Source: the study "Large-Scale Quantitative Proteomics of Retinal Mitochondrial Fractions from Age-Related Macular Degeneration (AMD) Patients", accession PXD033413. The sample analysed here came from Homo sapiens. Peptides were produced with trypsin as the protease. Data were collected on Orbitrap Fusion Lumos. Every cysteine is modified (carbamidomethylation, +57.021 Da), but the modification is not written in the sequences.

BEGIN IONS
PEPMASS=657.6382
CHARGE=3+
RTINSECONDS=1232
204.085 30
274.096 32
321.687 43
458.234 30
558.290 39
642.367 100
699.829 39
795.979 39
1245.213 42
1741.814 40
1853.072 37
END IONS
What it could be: {"KAEEDPEAADSGEPQNKR": 0.60, "something else": 0.40}
Peak assignments: 642.37 = y5 | 321.69 = y5++ | 699.83 = y13++ | 458.23 = y8++